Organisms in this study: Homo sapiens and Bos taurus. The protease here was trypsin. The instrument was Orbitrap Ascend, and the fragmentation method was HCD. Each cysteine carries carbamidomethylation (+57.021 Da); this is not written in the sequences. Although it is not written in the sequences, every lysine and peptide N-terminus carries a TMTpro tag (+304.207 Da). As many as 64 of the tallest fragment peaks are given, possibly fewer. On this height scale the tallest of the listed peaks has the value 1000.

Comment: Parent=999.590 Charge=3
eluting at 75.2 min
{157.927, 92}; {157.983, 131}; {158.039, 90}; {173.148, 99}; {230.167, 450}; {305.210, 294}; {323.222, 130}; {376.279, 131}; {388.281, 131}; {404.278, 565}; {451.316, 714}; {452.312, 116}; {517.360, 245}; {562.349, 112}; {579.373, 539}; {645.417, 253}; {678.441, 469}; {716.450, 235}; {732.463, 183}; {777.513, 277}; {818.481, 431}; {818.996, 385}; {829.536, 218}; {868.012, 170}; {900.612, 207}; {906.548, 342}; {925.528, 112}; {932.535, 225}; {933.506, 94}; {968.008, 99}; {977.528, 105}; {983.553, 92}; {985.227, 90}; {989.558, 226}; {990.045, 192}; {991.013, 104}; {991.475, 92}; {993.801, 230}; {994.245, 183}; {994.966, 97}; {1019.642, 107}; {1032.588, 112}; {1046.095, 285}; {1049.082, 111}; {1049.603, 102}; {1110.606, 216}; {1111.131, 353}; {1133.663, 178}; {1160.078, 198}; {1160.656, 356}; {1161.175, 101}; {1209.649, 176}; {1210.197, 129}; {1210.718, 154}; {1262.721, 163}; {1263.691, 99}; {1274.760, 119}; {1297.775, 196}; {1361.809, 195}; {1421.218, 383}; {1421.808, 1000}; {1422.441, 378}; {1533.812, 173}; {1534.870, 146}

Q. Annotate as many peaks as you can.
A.
  451.316 y1 +K
  579.373 y2 +Q
  678.441 y3 +V
  777.513 y4 +V
  906.548 y5 +E
  1019.642 y6 +I
  1133.663 y7 +N
  1262.721 y8 +E
  1533.812 y11 +GDV
  983.553 y12(2+) +K
  1049.082 y13(2+) +M
  404.278 b1 +V
  517.360 b2 +I
  645.417 b3 +Q
  716.450 b4 +A
  829.536 b5 +L
  732.463 b8(2+) +AMK
  818.481 b10(2+) +GD
  868.012 b11(2+) +V
  932.535 b12(2+) +E
  989.558 b13(2+) +N
  1046.095 b14(2+) +I
  1110.606 b15(2+) +E
  562.349 y2-NH3
  376.279 a1
  305.210 tag ion

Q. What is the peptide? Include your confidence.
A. VIQALAMKGDVENIEVVQK [firm, 99%]

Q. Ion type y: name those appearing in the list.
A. y1, y2, y3, y4, y5, y6, y7, y8, y11, y12 and y13.

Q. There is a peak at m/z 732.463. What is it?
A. Peak m/z 732.463 -> b8(2+): the first 8 residues (VIQALAMK), charge 2+.

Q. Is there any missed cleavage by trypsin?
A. Cleavage did not occur after K8; the total is 1.

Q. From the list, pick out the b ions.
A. b1, b2, b3, b4, b5, b8, b10, b11, b12, b13, b14 and b15.